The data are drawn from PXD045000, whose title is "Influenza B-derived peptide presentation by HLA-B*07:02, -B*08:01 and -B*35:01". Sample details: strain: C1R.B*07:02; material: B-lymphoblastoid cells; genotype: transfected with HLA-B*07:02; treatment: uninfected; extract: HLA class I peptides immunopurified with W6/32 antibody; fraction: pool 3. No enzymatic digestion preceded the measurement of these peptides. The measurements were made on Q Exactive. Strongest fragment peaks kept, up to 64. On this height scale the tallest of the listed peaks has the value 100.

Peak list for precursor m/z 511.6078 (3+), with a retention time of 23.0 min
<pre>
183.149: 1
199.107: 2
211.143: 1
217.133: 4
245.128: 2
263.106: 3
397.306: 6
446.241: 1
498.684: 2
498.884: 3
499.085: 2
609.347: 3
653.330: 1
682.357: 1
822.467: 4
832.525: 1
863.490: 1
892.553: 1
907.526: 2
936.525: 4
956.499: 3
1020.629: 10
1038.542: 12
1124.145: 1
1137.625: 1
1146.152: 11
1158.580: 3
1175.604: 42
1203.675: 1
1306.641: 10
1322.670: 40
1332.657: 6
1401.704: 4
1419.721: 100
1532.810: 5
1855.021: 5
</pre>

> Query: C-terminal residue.
L/I = leucine or isoleucine.

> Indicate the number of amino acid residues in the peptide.
13 residues.

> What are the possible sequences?
1. IPFHSEGRHPRSL (confident, 99%)

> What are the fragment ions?
183.149 is a2; 211.143 is b2; 217.133 is internal PF-28; 245.128 is internal PF; 609.347 is y5; 653.330 is y11-17^2; 822.467 is y7; 1038.542 is y9; 1158.580 is b10; 1175.604 is y10; 1322.670 is y11; 1401.704 is b12; 1419.721 is y12; 1532.810 is precursor